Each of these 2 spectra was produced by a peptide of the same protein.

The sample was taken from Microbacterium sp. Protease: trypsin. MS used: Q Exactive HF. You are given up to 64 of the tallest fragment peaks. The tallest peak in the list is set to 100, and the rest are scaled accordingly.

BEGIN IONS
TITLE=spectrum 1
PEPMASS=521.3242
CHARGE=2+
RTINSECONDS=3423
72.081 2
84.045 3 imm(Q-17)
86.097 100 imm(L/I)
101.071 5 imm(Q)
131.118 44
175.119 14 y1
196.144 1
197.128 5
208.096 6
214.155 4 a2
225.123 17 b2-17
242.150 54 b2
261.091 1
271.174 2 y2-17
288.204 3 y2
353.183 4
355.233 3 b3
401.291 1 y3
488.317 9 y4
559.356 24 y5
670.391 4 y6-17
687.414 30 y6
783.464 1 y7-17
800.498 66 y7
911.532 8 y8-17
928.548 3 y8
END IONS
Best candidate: LQLQASLIR
Match probability: 99%
Next best: none close

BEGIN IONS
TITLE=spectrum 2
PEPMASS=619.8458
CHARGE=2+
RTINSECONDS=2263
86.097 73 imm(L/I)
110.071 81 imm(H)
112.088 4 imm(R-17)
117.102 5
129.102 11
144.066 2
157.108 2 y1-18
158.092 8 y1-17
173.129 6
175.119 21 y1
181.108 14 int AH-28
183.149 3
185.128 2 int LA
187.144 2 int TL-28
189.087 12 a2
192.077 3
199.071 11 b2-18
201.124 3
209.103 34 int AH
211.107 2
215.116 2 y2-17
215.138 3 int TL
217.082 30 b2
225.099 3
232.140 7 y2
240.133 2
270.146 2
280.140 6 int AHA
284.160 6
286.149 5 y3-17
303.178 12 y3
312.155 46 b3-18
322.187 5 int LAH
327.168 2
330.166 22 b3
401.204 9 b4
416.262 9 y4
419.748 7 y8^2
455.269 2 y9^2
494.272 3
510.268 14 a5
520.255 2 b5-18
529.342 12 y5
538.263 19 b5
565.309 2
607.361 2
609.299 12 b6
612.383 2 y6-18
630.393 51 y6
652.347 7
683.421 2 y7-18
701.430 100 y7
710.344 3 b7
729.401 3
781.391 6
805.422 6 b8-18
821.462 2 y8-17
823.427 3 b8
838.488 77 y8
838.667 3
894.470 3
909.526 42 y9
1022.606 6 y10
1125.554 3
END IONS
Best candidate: DTLAHATLIAGR
Match probability: 99%
Next best: none close

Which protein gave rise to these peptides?
Histidine ammonia-lyase (hutH, A0AAJ6ANP9, Microbacterium maritypicum).

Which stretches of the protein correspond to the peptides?
LQLQASLIR (77-85), DTLAHATLIAGR (300-311).

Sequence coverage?
They account for 21 of the protein's 513 residues (4%).